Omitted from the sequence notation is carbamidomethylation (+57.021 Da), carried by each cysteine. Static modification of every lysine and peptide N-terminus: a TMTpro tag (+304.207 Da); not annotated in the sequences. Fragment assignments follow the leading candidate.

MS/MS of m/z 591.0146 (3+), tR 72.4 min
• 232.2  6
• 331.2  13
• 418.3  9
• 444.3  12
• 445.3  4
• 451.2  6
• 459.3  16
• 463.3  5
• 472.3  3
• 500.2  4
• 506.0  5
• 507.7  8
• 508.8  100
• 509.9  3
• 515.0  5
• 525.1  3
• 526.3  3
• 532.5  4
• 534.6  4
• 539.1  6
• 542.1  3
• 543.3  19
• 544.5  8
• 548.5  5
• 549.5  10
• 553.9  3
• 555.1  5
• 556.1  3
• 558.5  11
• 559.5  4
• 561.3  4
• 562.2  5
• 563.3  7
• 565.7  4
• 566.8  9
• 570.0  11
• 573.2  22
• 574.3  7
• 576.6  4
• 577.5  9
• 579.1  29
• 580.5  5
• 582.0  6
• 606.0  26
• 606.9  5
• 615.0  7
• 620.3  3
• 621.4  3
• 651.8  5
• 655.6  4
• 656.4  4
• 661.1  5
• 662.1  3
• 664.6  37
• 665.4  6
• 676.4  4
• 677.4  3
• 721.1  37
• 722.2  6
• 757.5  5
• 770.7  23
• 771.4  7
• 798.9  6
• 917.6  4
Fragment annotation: y2 +GR 232.2 | y3 +V 331.2 | y4 +L 444.3 | y5 +V 543.3 | y7 +TL 757.5 | y11^2 580.5 | b1 +I 418.3 | b8^2 558.5 | b10^2 +LV 664.6 | b11^2 +L 721.1 | b12^2 +V 770.7 | y5-NH3 526.3 | b8-H2O^2 549.5 | b9-H2O^2 606.0 | y4 iso1 445.3 | y5 iso1 544.5
Interpretation: IPPDSEATLVLVGR (prob. 0.90)
PTMs: only the fixed ones | Chemical formula: C73[13C]7H136N18[15N]2O24 | Calculated monoisotopic mass: 1770.0212 Da | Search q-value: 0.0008 | Residues whose order the peaks leave open: D4-A7, G13-R14

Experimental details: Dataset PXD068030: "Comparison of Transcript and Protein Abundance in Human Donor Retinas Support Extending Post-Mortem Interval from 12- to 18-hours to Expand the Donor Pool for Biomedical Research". The material is from Homo sapiens. Sample conditions: material: retina (macular punch inferior to fovea); mixed in multiplex: post-mortem interval 12 h and 18 h, 7 donors; fraction: high pH fraction 24% acetonitrile. The peptides result from digestion with trypsin. Setup: Orbitrap Eclipse, CID. Expect fragment mass errors of up to 0.5 m/z.